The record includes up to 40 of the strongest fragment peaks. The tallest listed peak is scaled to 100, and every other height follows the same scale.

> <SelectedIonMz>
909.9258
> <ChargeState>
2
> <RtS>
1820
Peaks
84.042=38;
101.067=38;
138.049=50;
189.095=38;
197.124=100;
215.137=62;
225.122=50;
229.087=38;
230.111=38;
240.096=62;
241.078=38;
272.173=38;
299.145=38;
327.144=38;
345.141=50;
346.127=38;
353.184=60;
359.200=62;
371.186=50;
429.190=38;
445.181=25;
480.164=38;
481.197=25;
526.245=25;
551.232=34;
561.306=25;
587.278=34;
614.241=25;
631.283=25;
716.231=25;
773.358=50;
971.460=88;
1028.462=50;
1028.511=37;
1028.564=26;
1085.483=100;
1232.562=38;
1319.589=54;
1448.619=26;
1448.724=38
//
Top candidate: ELQESFGGPTGENNSPR (prob. 99%)
Molecular formula: C75H115N23O30; Calculated mass: 1817.8180 Da; Mass error: +10.5 ppm; Matched intensity: 53%; Bond coverage: 10 of 16; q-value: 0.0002; Order taken from the database: E1-Q3, P9-T10, G11-E12, P16-R17
Fragment matches: 84.042 -> E-H2O immonium | 215.137 -> a2 | 225.122 -> b2-H2O | 229.087 -> int. NN | 272.173 -> y2 | 345.141 -> int. QES | 353.184 -> b3-H2O | 359.200 -> y3 | 371.186 -> b3 | 429.190 -> y8-NH3 2+ | 587.278 -> b5 | 773.358 -> y7 | 971.460 -> y9 | 1028.462 -> y10 | 1085.483 -> y11 | 1232.562 -> b12 | 1319.589 -> y13 | 1448.619 -> y14

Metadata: Phosphoproteomic-style LC-MS/MS runs of what is probably Klebsiella pneumoniae, with peptides enriched by hydroxy acid-modified metal oxide chromatography (HAMMOC). Runs include enriched samples, a precipitate fraction and a magA-labelled sample set, each in duplicate. Phosphopeptide enrichment by HAMMOC (hydroxy acid-modified metal oxide chromatography) followed by LC-MS/MS; some runs analyse a precipitate fraction. Digestion protease: trypsin.